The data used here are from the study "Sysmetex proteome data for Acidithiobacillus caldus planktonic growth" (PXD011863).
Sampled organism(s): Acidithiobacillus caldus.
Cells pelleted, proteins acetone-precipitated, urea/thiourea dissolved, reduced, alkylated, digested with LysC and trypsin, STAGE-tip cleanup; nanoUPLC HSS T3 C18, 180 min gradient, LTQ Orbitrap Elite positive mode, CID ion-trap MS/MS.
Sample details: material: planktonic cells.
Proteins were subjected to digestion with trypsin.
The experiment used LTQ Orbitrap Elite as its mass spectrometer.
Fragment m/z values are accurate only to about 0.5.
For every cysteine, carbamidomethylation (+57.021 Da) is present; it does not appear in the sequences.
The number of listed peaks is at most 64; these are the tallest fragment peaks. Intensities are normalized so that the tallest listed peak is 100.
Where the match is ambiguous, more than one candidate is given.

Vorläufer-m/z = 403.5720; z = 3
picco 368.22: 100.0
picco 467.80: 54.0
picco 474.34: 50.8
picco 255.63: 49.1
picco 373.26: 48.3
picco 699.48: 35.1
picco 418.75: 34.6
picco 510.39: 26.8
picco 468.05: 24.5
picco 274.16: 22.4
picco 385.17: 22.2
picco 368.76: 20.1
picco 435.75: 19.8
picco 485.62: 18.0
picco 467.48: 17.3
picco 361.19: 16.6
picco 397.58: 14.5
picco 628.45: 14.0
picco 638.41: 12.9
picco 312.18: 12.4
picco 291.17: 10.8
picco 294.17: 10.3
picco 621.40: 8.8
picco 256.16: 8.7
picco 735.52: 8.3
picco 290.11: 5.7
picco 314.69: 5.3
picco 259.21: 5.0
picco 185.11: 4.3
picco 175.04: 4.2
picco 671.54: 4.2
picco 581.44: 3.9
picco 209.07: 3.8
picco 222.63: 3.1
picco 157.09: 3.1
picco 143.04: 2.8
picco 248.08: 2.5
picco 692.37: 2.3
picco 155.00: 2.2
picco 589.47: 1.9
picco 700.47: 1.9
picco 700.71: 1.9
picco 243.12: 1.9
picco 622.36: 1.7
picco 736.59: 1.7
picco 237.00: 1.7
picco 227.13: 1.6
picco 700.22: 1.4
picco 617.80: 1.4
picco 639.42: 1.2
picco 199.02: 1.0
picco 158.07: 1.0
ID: RFGIPGAHVVR
P(correct): 99%
Lower-ranked matches: none in contention
Modifications: none
Cleavages seen: 8 of 10
Annotation:
y1: 175.04
y2: 274.16
y3: 373.26
y4: 510.39
y4++: 255.63
y5: 581.44
y5++: 291.17
y6: 638.41
y7: 735.52
y7++: 368.22
b3: 361.19
b4: 474.34
b6: 628.45
b6++: 314.69
b7: 699.48
b8++: 418.75
y1-H2O: 157.09
y6-NH3: 621.40
precursor-H2O+++: 397.58
y6-NH3 iso1: 622.36
y6 iso1: 639.42
y7 iso1: 736.59